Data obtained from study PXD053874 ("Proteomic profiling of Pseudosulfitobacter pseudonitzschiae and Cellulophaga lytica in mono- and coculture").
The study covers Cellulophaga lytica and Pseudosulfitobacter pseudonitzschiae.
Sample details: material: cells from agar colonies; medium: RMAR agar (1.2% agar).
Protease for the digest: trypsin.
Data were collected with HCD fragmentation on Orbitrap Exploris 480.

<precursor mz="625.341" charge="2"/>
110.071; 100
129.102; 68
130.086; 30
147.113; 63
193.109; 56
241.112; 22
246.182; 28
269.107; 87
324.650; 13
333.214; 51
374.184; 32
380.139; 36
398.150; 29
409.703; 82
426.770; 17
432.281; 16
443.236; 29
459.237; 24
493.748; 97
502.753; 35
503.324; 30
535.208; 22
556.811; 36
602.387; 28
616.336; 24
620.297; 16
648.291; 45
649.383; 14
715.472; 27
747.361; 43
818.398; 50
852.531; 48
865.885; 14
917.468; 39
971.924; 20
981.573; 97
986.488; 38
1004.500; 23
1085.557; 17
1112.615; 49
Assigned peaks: immonium H 110.07, y1-18 129.10, y1-17 130.09, y1 147.11, a2 241.11, y2 246.18, b2 269.11, b5^2+ 324.65, y3 333.21, b6^2+ 374.18, b3-18 380.14, b3 398.15, b7^2+ 409.70, y8^2+ 426.77, y4 432.28, b8^2+ 459.24, b9-18^2+ 493.75, b9^2+ 502.75, y5 503.32, b4 535.21, y10^2+ 556.81, y6 602.39, precursor-18^2+ 616.34, a5 620.30, b5 648.29, y7 715.47, b6 747.36, b7 818.40, y8 852.53, b8 917.47, y9 981.57, b9-18 986.49, b9 1004.50, b10-18 1085.56, y10 1112.62
Candidates, best first:
1. HMEHLVAVSVK (confidence 0.99)
PTMs: none | Theoretical neutral mass: 1248.6649 Da | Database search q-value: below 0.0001 | Protein: Lactaldehyde dehydrogenase (Celly_0411, F0RIC0) | Organism: Cellulophaga lytica | Neutral mass: 1248.667 Da | Residues the ladder does not order: none